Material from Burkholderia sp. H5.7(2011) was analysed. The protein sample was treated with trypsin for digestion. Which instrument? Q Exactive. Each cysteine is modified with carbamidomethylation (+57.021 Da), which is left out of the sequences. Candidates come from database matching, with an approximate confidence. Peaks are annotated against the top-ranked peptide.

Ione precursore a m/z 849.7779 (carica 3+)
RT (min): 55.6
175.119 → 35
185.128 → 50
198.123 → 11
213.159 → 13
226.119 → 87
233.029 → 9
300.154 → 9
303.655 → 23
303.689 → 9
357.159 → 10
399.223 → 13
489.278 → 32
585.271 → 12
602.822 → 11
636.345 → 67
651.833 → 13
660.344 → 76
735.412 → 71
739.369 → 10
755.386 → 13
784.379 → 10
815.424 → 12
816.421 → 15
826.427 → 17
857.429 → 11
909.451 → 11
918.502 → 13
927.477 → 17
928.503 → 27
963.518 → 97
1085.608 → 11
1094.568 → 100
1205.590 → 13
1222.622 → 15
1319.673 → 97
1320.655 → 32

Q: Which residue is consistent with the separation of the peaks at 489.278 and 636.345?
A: Observed difference: 147.067. Matching residue: phenylalanine (F). Residue mass: 147.068.

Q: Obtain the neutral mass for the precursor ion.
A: 2546.312 Da, i.e. (m/z − 1.00728) × 3.

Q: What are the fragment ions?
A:
y(1)+	175.119
y(4)+	489.278
y(5)+	636.345
y(6)+	735.412
y(8)+	963.518
y(9)+	1094.568
y(10)+	1222.622
y(11)+	1319.673
y(11)++	660.344
b(2)+	185.128
b(4)+	399.223
b(7)+	755.386
b(8)+	826.427
b(9)+	927.477
y(10)-NH3+	1205.590
y(11)-NH3++	651.833
internal PQ-CO	198.123
internal LV	213.159
internal PQ	226.119
internal PQM	357.159
internal PQMLD	585.271

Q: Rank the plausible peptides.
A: ALVDLDQATLTSPQMLDVFNTVR
Assignment confidence: near certain, 99%

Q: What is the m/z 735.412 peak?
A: It is y(6)+ at m/z 735.412: the last 6 residues (VFNTVR), charge 1+.

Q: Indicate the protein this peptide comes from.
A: Probable sugar-binding periplasmic protein (DF015_12565, A0AB74D8F8, Burkholderia ubonensis), residues 208 to 230 (not unique: other genes encoding it, 10).

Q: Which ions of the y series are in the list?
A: y1, y4, y5, y6, y8, y9, y10 and y11.